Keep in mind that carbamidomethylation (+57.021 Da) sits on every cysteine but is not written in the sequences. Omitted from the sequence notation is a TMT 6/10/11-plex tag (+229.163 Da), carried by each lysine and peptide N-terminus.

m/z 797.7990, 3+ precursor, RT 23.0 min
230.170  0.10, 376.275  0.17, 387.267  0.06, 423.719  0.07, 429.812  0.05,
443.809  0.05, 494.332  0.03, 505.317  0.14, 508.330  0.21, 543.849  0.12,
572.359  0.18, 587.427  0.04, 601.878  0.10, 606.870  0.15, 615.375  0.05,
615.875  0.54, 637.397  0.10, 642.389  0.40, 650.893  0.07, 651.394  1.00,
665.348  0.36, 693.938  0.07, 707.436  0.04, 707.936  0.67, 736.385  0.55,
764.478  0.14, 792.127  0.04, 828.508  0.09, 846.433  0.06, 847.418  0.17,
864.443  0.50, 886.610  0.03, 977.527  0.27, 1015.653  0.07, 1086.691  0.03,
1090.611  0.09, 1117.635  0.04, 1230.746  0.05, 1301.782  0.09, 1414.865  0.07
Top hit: KVSIEAGSALIQACEK (very high, 99%)
Modified residues: only the fixed ones; Monoisotopic mass: 2390.3812 Da; Precursor error: -2.5 ppm; Bond coverage: 14 of 15; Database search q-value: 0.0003; Observed mass: 2390.375 Da; Order not fixed by the main ion series: V2-S3
Peak labels: 376.275: y(1), 505.317: y(2), 665.348: y(3), 736.385: y(4), 864.443: y(5), 977.527: y(6), 1090.611: y(7), 587.427: b(1), 387.267: b(3)²⁺, 886.610: b(4), 443.809: b(4)²⁺, 1015.653: b(5), 508.330: b(5)²⁺, 1086.691: b(6), 543.849: b(6)²⁺, 572.359: b(7)²⁺, 1230.746: b(8), 615.875: b(8)²⁺, 1301.782: b(9), 651.394: b(9)²⁺, 1414.865: b(10), 707.936: b(10)²⁺, 764.478: b(11)²⁺, 828.508: b(12)²⁺, 846.433: y(5)-H2O, 847.418: y(5)-NH3, 423.719: y(5)-H2O²⁺, 606.870: b(8)-H2O²⁺, 642.389: b(9)-H2O²⁺, 792.127: parent-NH3³⁺, 230.170: whole tag

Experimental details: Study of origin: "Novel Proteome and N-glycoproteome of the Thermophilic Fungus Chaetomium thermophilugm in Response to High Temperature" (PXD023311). Taxonomy: Thermochaetoides thermophila. Conditions of this sample: strain: CGMCC 3.17990; material: mycelium; medium: CCM medium; time: 3 days growth; temperature: 30, 50 and 55 °C mixed in one TMT set; fraction: 13. Cleavage enzyme: trypsin. Fragmentation: HCD; instrument: Q Exactive Plus.